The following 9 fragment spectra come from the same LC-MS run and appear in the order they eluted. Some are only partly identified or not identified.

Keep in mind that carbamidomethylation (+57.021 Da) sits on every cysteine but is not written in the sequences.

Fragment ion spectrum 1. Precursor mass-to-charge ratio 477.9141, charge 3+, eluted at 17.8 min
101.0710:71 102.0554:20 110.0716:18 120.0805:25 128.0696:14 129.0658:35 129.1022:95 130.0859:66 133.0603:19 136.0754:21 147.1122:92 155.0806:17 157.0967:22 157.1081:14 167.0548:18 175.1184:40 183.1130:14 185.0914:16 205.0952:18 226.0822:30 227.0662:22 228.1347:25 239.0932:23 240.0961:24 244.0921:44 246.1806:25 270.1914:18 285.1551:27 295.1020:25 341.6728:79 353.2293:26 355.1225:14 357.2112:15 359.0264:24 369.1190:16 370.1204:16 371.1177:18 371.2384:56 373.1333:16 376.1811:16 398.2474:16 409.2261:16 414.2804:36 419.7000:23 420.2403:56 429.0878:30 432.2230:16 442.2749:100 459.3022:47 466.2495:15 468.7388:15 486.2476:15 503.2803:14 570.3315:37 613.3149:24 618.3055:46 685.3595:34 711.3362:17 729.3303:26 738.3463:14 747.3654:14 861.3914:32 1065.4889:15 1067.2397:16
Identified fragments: 147.1122 is y1 +K, 246.1806 is y2 +V, 503.2803 is y4 +QE, 618.3055 is y5 +D, 861.3914 is y7 +DQ, 270.1914 is b2 +RL, 371.2384 is b3 +T, 442.2749 is b4 +A, 570.3315 is b5 +Q, 685.3595 is b6 +D, 129.1022 is y1-H2O, 130.0859 is y1-NH3, 357.2112 is y3-H2O, 353.2293 is b3-H2O, 414.2804 is a4, 355.1225 is int(DQE-H2O), 373.1333 is int(DQE), 101.0710 is Imm-Q, 102.0554 is Imm-E
Suggested sequence: RLTAQDQDQEVK at M+1 (prob. 99%)
PTMs: none; Calculated mass: 1429.7161 Da; Order not shown by the fragments: R1-L2, Q9-E10

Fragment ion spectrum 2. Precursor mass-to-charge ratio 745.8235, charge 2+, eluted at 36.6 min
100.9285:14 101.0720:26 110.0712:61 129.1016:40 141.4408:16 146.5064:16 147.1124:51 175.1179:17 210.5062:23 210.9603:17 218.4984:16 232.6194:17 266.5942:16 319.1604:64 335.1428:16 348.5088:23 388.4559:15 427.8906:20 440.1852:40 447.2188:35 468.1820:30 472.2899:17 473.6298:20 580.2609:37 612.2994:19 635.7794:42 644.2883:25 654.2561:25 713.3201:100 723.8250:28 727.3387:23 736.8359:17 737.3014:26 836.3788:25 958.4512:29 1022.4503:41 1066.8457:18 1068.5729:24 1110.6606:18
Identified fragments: 147.1124 is y1 +K, 319.1604 is y3 +GD, 447.2188 is y4 +Q, 836.3788 is y7 +M[Oxidation]EL, 1022.4503 is y8 +W, 580.2609 is y9(2+) +H, 644.2883 is y10(2+) +Q, 468.1820 is b4, 654.2561 is b5 +W, 129.1016 is y1-H2O, 635.7794 is y10-NH3(2+), 737.3014 is b6-CH4SO, 440.1852 is a4, 713.3201 is p-CH4SO(2+), 101.0720 is Imm-Q, 110.0712 is Imm-H
Suggested sequence: SDQHWM[Oxidation]ELQGDK at M+1 (prob. 99%)
PTMs: oxidation on M6; Calculated mass: 1488.6303 Da; Order not shown by the fragments: S1-D2, M6-L8, G10-D11

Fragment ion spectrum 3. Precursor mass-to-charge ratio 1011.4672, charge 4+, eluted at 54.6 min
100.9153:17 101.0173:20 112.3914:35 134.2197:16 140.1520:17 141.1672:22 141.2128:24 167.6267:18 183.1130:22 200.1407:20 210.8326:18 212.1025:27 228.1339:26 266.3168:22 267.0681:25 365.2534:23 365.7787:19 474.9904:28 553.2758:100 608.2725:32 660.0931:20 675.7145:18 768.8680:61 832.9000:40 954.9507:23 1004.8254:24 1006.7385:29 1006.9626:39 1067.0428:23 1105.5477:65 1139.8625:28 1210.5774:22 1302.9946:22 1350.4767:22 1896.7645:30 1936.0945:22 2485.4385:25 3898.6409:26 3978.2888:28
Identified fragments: 1105.5477 is y9, 553.2758 is y9(2+), 768.8680 is y13(2+), 832.9000 is y15(2+) +GA, 1139.8625 is y32(3+), 228.1339 is b2 +QV, 608.2725 is b6-NH3, 200.1407 is a2, 1006.9626 is p-NH3(4+), 212.1025 is int(GPG)
Suggested sequence: QVDPNAPGDHPPQQGPGQWQAGN[Deamidated]GAPGNYPPQQSHQQR at M+1 (prob. 45%)

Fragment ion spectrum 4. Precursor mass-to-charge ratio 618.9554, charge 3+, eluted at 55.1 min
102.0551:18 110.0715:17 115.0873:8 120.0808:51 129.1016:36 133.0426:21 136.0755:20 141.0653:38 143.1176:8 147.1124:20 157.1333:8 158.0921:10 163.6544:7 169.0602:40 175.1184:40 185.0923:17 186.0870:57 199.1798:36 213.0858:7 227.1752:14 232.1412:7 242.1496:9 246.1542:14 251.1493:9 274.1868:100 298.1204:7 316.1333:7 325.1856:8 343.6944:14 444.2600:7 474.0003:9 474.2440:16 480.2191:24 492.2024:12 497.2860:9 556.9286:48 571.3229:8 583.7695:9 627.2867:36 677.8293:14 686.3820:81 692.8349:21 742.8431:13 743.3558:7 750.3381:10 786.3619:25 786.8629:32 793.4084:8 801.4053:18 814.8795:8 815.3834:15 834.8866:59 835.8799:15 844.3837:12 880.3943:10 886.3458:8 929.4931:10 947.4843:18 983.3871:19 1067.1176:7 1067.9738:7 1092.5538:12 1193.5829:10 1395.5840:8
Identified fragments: 175.1184 is y1 +R, 274.1868 is y2 +V, 686.3820 is y6, 343.6944 is y6(2+), 801.4053 is y7 +D, 742.8431 is y12(2+), 786.3619 is y13(2+) +S, 834.8866 is y14(2+) +P, 556.9286 is y14(3+), 186.0870 is b2 +AN, 571.3229 is y5-H2O, 169.0602 is b2-NH3, 158.0921 is a2, 185.0923 is int(PS), 213.0858 is int(DP), 298.1204 is int(PSM-H2O), 316.1333 is int(PSM), 133.0426 is Imm-C(cam), 136.0755 is Imm-Y, 786.8629 is y13(2+) isotope
Suggested sequence: ANPSMCTYKDPSLDVR at M+1 (prob. 99%)
PTMs: only the fixed ones; Calculated mass: 1852.8448 Da; Order not shown by the fragments: A1-N2, M5-K9, P11-D14

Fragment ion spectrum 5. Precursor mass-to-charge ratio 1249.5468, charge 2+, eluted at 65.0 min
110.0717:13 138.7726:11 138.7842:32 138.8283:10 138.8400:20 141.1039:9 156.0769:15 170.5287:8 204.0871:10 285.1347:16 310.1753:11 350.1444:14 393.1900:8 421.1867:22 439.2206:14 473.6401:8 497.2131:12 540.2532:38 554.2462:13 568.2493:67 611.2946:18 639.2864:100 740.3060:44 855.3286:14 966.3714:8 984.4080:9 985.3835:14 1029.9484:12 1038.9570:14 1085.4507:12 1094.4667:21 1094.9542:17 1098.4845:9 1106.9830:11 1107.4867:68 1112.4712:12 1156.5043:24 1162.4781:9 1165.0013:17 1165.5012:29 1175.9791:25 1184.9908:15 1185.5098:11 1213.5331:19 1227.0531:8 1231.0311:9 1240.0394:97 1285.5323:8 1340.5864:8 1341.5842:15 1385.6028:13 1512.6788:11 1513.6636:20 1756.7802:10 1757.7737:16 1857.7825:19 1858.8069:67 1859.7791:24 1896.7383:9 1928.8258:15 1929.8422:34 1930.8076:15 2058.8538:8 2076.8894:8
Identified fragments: 310.1753 is y2 +YK, 439.2206 is y3 +E, 554.2462 is y4 +D, 740.3060 is y6 +GE, 855.3286 is y7 +D, 1112.4712 is y9 +KE, 1340.5864 is y11 +EV, 1857.7825 is y16, 1928.8258 is y17 +A, 1106.9830 is y19(2+) +HF, 421.1867 is b4, 568.2493 is b5 +F, 639.2864 is b6 +A, 1156.5043 is b11, 1285.5323 is b12 +E, 1756.7802 is b16, 966.3714 is y8-H2O, 1094.4667 is y9-H2O, 2058.8538 is y18-NH3, 1029.9484 is y18-NH3(2+), 1098.4845 is y19-NH3(2+), 1085.4507 is b20-NH3(2+), 141.1039 is a2, 393.1900 is a4, 540.2532 is a5, 611.2946 is a6, 1240.0394 is p-NH3(2+), 285.1347 is int(HF), 350.1444 is int(PDH), 497.2131 is int(PDHF), 110.0717 is Imm-H, 1107.4867 is y19(2+) isotope, 1341.5842 is y11 isotope, 1757.7737 is b16 isotope, 1929.8422 is y17 isotope
Suggested sequence: APDHFAPTFGDEVKEDGEDEYK at M+2 (prob. 99%)
PTMs: none; Calculated mass: 2495.0765 Da; Order not shown by the fragments: A1-D3, P7-D11, K14-E15, G17-E18, Y21-K22

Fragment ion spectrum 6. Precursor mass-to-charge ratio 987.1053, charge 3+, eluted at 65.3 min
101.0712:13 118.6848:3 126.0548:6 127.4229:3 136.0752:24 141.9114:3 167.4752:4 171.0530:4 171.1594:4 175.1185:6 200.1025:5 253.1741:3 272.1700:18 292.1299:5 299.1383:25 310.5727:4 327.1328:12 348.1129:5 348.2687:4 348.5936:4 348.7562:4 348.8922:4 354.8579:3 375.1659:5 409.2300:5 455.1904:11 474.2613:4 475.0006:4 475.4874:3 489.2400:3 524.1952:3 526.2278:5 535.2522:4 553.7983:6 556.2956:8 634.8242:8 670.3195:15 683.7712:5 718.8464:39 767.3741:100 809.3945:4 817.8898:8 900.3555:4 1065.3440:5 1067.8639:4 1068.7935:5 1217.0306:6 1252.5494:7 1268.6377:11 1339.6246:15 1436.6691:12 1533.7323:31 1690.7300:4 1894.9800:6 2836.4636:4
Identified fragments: 175.1185 is y1 +R, 272.1700 is y2 +P, 409.2300 is y3 +H, 556.2956 is y4 +F, 1339.6246 is y11, 670.3195 is y11(2+), 1436.6691 is y12 +P, 718.8464 is y12(2+), 1533.7323 is y13 +P, 767.3741 is y13(2+), 817.8898 is y14(2+) +T, 1217.0306 is y22(2+), 1252.5494 is y23(2+) +A, 327.1328 is b2 +YY, 455.1904 is b3 +Q, 526.2278 is b4 +A, 809.3945 is y14-NH3(2+), 299.1383 is a2, 200.1025 is int(QA), 292.1299 is int(YQ), 535.2522 is int(PPPQD), 101.0712 is Imm-Q, 136.0752 is Imm-Y
Suggested sequence: YYQAGSSEM[Oxidation]YGATPPPQDENTVFHPR at M+1 (prob. 90%)
PTMs: oxidation on M9; Calculated mass: 2957.2926 Da; Order not shown by the fragments: G5-A12, P16-V22

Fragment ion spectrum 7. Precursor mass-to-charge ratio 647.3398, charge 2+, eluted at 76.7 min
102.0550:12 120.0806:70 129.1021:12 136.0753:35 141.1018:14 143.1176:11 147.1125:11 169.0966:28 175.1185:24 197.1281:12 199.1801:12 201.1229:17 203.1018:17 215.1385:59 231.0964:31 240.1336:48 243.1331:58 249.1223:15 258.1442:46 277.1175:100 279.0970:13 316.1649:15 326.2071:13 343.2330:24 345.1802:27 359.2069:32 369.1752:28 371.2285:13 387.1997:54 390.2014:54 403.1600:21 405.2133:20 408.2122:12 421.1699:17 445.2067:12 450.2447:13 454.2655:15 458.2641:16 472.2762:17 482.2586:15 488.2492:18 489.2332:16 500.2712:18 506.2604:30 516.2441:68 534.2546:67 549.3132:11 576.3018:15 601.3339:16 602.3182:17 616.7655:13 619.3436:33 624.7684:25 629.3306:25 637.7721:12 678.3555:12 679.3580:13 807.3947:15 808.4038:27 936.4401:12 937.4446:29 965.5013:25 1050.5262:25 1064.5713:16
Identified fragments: 175.1185 is y1 +R, 450.2447 is y3 +FQ, 549.3132 is y4 +V, 678.3555 is y5 +E, 807.3947 is y6 +E, 936.4401 is y7 +E, 243.1331 is b2 +EL, 102.0550 is a1, 215.1385 is a2, 120.0806 is Imm-F, 679.3580 is y5 isotope, 808.4038 is y6 isotope, 937.4446 is y7 isotope
Suggested sequence: ELLEEEVFQR at M+2 (prob. 85%)
PTMs: none; Calculated mass: 1290.6456 Da; Order not shown by the fragments: E1-L2, F8-Q9

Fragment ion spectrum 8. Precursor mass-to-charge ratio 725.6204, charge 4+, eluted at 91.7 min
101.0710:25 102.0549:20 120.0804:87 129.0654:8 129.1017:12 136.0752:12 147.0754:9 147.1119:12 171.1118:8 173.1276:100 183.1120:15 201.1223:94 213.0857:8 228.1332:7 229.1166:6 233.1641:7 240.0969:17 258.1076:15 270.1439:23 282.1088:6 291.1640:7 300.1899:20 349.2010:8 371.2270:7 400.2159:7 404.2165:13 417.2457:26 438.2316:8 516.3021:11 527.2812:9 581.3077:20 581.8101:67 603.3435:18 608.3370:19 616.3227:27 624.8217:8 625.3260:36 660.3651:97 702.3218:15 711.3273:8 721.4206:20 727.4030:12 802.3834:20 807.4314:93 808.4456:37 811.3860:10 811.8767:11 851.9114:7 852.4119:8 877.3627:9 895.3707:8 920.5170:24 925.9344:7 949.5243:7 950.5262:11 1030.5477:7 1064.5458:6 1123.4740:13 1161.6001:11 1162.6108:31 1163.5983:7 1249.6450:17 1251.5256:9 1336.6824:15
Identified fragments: 147.1119 is y1 +K, 417.2457 is y4 +GNV, 603.3435 is y6 +SV, 660.3651 is y7 +G, 807.4314 is y8 +F, 404.2165 is y8(2+), 920.5170 is y9 +L, 201.1223 is b2 +TV, 300.1899 is b3 +V, 371.2270 is b4 +A, 811.3860 is b15(2+), 129.1017 is y1-H2O, 400.2159 is y4-NH3, 183.1120 is b2-H2O, 802.3834 is b15-H2O(2+), 851.9114 is b16-H2O(2+), 852.4119 is b16-NH3(2+), 173.1276 is a2, 171.1118 is int(VA), 228.1332 is int(NL), 229.1166 is int(VE), 240.0969 is int(EQ-H2O), 258.1076 is int(EQ), 101.0710 is Imm-Q, 102.0549 is Imm-E, 120.0804 is Imm-F
Suggested sequence: TVVAENLPEDHSIESVEQLFGSVGNVK at M+2 (prob. 90%)
PTMs: none; Calculated mass: 2896.4454 Da; Order not shown by the fragments: T1-V2, E5-S15, V16-Q18, S22-V23, G24-V26

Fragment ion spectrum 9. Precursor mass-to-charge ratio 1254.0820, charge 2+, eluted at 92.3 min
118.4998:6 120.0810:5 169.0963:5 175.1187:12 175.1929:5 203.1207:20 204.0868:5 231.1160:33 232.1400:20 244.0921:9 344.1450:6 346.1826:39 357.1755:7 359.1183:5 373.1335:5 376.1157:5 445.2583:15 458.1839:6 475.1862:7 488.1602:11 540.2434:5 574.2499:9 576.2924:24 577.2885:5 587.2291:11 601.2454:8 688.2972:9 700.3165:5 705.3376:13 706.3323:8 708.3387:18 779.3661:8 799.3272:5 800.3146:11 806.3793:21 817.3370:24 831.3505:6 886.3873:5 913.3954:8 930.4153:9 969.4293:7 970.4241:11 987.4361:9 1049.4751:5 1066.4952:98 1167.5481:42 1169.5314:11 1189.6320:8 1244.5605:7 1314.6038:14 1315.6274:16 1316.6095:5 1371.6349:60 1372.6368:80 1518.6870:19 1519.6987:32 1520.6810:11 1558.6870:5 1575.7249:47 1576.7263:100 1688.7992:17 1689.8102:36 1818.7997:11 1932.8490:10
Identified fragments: 175.1187 is y1 +R, 232.1400 is y2 +G, 346.1826 is y3 +N, 445.2583 is y4 +V, 576.2924 is y5 +M, 705.3376 is y6 +E, 806.3793 is y7 +T, 969.4293 is y8 +Y, 1066.4952 is y9 +P, 1167.5481 is y10 +T, 1314.6038 is y11 +F, 1371.6349 is y12 +G, 1518.6870 is y13 +F, 1575.7249 is y14 +G, 1688.7992 is y15 +L, 231.1160 is b2 +MV, 574.2499 is b5 +VDE, 688.2972 is b6 +N, 817.3370 is b7 +E, 930.4153 is b8 +L, 987.4361 is b9 +G, 1049.4751 is y9-NH3, 1558.6870 is y14-NH3, 779.3661 is y14-H2O(2+), 799.3272 is b7-H2O, 800.3146 is b7-NH3, 913.3954 is b8-NH3, 970.4241 is b9-NH3, 1519.6987 is b14-NH3, 203.1207 is a2, 1244.5605 is p-NH3(2+), 244.0921 is int(EN), 344.1450 is int(VDE), 357.1755 is int(NEL), 359.1183 is int(DEN), 373.1335 is int(ENE), 458.1839 is int(VDEN), 488.1602 is int(DENE), 120.0810 is Imm-F, 1372.6368 is y12 isotope, 1576.7263 is y14 isotope, 1689.8102 is y15 isotope
Suggested sequence: MVVDENELGFGFTPYTEMVNGR at M+2 (prob. 99%)
PTMs: none; Calculated mass: 2504.1352 Da; Order not shown by the fragments: M1-V2, V3-E5

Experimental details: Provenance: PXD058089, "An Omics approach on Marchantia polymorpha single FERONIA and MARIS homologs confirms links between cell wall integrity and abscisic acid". The specimen is from Marchantia polymorpha. Conditions of this sample: run type: fraction series; material: thallus with rhizoids; pooled conditions: Tak-1, Tak-2, Mpfer-1, Mpmri-1; extract: strong cation exchange fractionation; fraction: SCX fraction 7. The peptides result from digestion with trypsin. Peptides were fragmented with HCD and the spectra were recorded on Q Exactive Plus.